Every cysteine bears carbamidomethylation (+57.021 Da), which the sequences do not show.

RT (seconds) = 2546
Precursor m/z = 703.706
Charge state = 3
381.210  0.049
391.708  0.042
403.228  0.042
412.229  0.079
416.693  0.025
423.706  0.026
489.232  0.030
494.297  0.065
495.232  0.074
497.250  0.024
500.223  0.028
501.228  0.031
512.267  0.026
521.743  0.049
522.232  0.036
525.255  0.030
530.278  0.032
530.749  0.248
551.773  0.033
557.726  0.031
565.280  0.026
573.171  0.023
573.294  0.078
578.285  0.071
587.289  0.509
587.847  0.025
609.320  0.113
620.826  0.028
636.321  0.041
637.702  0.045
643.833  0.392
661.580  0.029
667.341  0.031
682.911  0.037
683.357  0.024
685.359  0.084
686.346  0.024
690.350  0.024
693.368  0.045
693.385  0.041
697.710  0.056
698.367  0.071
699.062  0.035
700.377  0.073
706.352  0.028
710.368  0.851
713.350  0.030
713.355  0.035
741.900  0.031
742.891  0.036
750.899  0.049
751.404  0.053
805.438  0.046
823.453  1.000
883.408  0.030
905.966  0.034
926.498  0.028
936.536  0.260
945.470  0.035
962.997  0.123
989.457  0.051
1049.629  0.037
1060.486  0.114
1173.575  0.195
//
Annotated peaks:
* 381.210 = y3 +SFK
* 494.297 = y4 +L
* 609.320 = y5 +D
* 710.368 = y6 +T
* 823.453 = y7 +I
* 412.229 = y7 2+
* 936.536 = y8 +L
* 1049.629 = y9 +L
* 905.966 = y15 2+
* 962.997 = y16 2+ +N
* 685.359 = b6
* 391.708 = b7 2+ +P
* 945.470 = b8 +Y
* 1060.486 = b9 +D
* 530.749 = b9 2+
* 1173.575 = b10 +L
* 587.289 = b10 2+
* 643.833 = b11 2+ +L
* 700.377 = b12 2+ +I
* 750.899 = b13 2+ +T
* 805.438 = y7-H2O
* 403.228 = y7-H2O 2+
* 667.341 = b6-H2O
* 521.743 = b9-H2O 2+
* 522.232 = b9-NH3 2+
* 578.285 = b10-H2O 2+
* 741.900 = b13-H2O 2+
* 697.710 = parent-H2O 3+
* 489.232 = internal-PYDL
* 501.228 = internal-NEKE
* 751.404 = b13 2+ M+1
Match: ALNEKEPYDLLITDLSFK
Estimated confidence: 0.99
Formula: C97H153N21O31 | Calculated monoisotopic mass: 2108.1041 Da | Precursor neutral mass: 2108.096 Da

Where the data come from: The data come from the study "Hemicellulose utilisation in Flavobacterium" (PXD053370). The sample derives from Flavobacterium sp. F52. Experimental condition: strain: DSM2064 (UW101); material: whole cells; medium: minimal A medium with xyloglucan. Enzymatic digestion was performed using trypsin. Mass spectrometer used: Orbitrap Fusion.